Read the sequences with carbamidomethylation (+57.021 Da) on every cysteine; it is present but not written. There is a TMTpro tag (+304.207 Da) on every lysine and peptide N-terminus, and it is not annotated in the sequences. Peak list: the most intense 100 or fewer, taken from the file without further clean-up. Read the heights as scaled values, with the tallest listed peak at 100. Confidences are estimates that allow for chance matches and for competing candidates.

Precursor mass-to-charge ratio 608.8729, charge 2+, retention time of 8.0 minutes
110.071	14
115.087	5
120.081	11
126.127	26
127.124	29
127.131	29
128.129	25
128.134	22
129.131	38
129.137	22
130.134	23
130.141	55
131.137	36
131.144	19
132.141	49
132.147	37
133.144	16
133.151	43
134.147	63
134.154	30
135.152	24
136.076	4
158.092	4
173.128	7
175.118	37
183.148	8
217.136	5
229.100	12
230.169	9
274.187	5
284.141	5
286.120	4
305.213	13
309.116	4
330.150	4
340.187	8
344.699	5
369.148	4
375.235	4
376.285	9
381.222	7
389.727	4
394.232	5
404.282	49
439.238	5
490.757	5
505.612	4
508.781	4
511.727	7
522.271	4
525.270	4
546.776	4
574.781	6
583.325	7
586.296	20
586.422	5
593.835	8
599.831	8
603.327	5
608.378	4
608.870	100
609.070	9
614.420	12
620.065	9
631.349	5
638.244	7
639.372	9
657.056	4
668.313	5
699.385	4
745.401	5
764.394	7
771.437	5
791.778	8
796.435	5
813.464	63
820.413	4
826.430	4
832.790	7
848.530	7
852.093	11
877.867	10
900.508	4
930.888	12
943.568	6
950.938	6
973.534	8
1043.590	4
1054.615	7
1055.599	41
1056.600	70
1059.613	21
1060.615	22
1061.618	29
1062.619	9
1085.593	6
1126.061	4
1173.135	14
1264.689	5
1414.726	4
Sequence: VPLPMTVR - high
PTMs: only the fixed ones
Precursor error: -1.8 ppm
Explained intensity: 62%
Cleavages seen: 5 of 7
Residues the ladder does not order: P2-L3, P4-M5
Annotated peaks: y1 = 175.12, y2 = 274.19, y3 = 375.24, y5 = 603.33, y7 = 813.46, b1 = 404.28, b3 = 614.42, b6 = 943.57, y1-17 = 158.09, y5-17 = 586.30, y6-17 = 699.39, y7-17 = 796.44, a1 = 376.29, a3 = 586.42, precursor^2 = 608.87, int(PMT) = 330.15, int(PLPM) = 439.24, whole tag = 305.21, reporter ion = 126.13, reporter ion = 127.12, reporter ion = 127.13, reporter ion = 128.13, reporter ion = 128.13, reporter ion = 129.13, reporter ion = 129.14, reporter ion = 130.13, reporter ion = 130.14, reporter ion = 131.14, reporter ion = 131.14, reporter ion = 132.14, reporter ion = 132.15, reporter ion = 133.14, reporter ion = 133.15, reporter ion = 134.15, reporter ion = 134.15, reporter ion = 135.15

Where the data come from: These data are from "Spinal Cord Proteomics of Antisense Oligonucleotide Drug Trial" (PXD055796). The sample was prepared from Homo sapiens. The proteins underwent trypsin digestion. The measurements used Orbitrap Astral as the mass spectrometer and HCD for fragmentation.